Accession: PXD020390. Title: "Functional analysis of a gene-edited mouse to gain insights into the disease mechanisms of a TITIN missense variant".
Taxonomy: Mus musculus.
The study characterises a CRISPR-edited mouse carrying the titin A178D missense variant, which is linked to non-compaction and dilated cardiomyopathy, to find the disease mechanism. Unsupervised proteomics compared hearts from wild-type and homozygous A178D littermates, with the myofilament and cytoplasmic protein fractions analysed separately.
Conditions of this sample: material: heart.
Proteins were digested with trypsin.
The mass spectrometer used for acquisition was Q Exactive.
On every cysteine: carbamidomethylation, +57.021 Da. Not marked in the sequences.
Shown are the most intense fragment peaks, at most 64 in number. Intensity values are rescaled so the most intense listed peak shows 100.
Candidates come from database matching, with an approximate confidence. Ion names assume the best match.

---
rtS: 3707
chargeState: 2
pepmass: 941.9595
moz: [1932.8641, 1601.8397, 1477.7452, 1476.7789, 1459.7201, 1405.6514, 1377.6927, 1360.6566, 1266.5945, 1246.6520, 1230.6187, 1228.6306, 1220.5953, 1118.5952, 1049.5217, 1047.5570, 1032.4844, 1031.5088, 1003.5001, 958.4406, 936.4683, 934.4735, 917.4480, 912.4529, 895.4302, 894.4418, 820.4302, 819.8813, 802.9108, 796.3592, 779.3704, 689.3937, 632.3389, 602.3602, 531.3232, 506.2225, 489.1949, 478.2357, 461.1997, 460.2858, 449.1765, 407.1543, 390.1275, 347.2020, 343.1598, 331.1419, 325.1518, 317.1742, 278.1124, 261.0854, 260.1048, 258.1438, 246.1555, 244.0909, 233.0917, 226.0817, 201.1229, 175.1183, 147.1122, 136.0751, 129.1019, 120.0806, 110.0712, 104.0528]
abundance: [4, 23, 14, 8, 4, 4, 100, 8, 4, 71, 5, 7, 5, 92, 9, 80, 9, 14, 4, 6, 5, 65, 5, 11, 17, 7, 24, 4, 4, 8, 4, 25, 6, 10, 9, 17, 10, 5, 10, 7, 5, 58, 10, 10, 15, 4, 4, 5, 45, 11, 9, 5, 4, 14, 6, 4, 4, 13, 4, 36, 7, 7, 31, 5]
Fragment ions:
- y1, 175.1183
- y2, 246.1555
- y3, 347.2020
- y4, 460.2858
- y5, 531.3232
- y6, 602.3602
- y7, 689.3937
- y8, 820.4302
- y9, 934.4735
- y10, 1047.5570
- y11, 1118.5952
- y12, 1246.6520
- y13, 1377.6927
- b2, 278.1124
- b3, 407.1543
- b4, 506.2225
- y9-NH3, 917.4480
- y12-H2O, 1228.6306
- y13-NH3, 1360.6566
- b2-H2O, 260.1048
- b2-NH3, 261.0854
- b3-NH3, 390.1275
- b4-NH3, 489.1949
- internal NE-H2O, 226.0817
- internal NE, 244.0909
- internal NEV-H2O, 325.1518
- internal MQA, 331.1419
- internal NEV, 343.1598
- imm(M), 104.0528
- imm(Y), 136.0751
Suggested sequence: YNEVMQALNMSAALTAR
Reliability: 99%
Modified residues: none | Formula: C79H131N23O26S2 | Monoisotopic mass: 1881.9077 Da | Precursor mass error: -1.7 ppm | Explained intensity: 74% | Bond coverage: 15 of 16 | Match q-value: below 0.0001 | Order not shown by the fragments: Y1-N2